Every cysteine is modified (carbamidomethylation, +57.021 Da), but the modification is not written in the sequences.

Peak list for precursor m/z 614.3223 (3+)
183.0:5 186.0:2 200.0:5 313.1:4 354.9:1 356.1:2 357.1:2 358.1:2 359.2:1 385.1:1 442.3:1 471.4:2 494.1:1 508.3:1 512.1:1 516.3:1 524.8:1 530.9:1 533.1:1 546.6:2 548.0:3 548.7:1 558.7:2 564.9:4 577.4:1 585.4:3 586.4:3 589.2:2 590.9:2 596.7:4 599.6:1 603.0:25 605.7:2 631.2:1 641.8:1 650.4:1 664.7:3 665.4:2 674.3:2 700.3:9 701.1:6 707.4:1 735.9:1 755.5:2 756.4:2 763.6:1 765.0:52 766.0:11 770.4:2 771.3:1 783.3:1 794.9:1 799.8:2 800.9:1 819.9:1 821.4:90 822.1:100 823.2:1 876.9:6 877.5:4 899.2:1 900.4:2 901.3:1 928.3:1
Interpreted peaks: 564.9 y_9++, 664.7 y_11++, 700.3 y_12++, 765.0 y_13++, 821.4 y_14++, 200.0 b_2, 313.1 b_3, 183.0 b_2-NH3
Candidate: AQIEASIITLLEHCSR
Assignment confidence: confident, 99%
Next best: nothing close
Modifications: only the fixed ones
Monoisotopic mass: 1839.9513 Da
Backbone bonds with an ion: 5 of 15
From protein: Intraflagellar transport protein 74 homolog (Ift74, Q8BKE9)
Location: 387-402
Taxon: Mus musculus
Residues the ladder does not order: A1-Q2, S6-I7, I8-R16

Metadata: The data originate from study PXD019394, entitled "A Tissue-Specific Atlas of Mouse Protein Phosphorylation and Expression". Taxon: Mus musculus. Conditions of this sample: run type: fraction series; material: testis; extract: phosphopeptides, SCX-IMAC enrichment; fraction: 11. Proteins were cut into peptides with trypsin. MS/MS on LTQ Orbitrap, fragmentation by CID. Low-resolution MS/MS; allow 0.5 m/z on fragment masses.